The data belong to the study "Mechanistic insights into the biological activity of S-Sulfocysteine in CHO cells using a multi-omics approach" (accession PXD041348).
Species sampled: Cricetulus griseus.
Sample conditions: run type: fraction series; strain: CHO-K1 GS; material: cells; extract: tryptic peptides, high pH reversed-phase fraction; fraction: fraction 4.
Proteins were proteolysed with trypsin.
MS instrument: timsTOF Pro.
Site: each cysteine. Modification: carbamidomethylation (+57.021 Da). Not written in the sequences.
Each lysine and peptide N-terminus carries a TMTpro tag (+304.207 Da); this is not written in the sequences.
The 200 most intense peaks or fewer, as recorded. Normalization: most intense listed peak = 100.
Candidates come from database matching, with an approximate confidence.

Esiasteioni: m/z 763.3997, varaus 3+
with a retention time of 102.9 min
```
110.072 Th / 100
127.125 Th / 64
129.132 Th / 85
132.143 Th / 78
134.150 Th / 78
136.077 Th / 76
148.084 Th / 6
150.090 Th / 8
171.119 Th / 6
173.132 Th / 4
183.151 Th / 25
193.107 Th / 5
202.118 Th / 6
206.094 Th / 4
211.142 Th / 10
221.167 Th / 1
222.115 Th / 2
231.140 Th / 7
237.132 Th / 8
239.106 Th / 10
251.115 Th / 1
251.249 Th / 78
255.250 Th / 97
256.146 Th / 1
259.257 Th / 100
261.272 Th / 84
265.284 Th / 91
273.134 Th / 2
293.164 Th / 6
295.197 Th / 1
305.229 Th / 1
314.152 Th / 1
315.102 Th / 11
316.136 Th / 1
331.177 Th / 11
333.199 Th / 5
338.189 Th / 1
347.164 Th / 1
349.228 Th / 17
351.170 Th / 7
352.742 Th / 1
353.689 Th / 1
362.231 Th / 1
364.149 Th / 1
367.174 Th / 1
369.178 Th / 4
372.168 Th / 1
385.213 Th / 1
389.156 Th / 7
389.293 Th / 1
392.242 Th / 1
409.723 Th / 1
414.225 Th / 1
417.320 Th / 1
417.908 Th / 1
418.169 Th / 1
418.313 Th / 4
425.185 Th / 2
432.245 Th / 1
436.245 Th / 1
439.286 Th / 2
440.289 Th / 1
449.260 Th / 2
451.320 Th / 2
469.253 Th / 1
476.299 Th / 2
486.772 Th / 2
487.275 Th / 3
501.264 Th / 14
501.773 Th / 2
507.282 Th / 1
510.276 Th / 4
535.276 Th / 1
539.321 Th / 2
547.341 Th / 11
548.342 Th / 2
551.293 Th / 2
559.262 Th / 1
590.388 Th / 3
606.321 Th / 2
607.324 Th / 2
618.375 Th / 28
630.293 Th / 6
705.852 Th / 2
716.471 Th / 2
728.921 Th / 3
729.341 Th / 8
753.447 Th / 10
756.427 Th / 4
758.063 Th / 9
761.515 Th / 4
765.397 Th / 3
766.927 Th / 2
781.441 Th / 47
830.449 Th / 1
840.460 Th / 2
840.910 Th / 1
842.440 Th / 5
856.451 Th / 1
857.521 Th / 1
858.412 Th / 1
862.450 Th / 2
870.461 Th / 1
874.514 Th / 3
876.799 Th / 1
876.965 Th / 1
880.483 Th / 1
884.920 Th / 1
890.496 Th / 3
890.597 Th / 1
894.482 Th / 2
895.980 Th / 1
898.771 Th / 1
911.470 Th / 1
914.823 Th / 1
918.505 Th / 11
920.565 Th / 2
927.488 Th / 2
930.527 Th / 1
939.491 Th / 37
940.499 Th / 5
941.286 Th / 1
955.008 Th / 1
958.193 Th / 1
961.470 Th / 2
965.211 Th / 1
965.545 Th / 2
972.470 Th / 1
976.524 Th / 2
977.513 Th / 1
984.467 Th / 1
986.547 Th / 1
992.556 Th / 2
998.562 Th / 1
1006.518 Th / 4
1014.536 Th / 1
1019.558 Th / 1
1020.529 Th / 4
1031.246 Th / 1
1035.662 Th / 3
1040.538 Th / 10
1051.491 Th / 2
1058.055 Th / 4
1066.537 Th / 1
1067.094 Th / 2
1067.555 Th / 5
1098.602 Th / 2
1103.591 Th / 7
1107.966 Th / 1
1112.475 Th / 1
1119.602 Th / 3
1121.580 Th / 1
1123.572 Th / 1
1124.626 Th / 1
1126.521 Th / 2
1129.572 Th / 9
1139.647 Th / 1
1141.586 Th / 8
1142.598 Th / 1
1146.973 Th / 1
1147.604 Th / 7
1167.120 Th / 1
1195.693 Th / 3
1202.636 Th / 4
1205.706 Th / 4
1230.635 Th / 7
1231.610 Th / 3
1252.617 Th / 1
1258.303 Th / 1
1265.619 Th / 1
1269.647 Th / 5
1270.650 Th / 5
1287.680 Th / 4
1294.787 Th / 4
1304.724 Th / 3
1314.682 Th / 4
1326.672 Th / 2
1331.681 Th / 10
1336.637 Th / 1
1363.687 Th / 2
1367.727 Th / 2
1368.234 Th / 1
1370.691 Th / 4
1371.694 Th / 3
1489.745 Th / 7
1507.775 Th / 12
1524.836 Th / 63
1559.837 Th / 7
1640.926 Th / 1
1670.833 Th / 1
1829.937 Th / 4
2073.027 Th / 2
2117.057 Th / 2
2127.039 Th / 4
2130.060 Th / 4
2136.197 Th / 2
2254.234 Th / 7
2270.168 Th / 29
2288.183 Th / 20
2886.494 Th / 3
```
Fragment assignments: 630.293 y4 | 842.440 y6 | 939.491 y7 | 1040.538 y8 | 1141.586 y9 | 1269.647 y10 | 1370.691 y11 | 547.341 b2 | 618.375 b3 | 781.441 b4 | 918.505 b5 | 510.276 b6++ | 1147.604 b7 | 1559.837 b11 | 894.482 b13++ | 1123.572 y9-H2O | 1252.617 y10-NH3 | 1489.745 y12-H2O | 1230.635 b8-H2O | 1331.681 b9-H2O | 590.388 a3 | 753.447 a4 | 2288.183 precursor | 364.149 int EAY | 367.174 int HTQ | 372.168 int AYH | 110.072 imm(H) | 136.077 imm(Y) | 127.125 tag reporter | 129.132 tag reporter | 132.143 tag reporter | 134.150 tag reporter | 548.342 b2 iso1 | 940.499 y7 iso1 | 1142.598 y9 iso1 | 1270.650 y10 iso1 | 1371.694 y11 iso1
Rank 1: LEAYHTQTTPLVEYYR
Estimated probability: 99%
Mods: only the fixed ones; Elemental formula: C99[13C]7H159N23[15N]2O31; Mass error: -1.6 ppm; Cleavages seen: 12 of 15; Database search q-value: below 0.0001; Observed mass: 2287.177 Da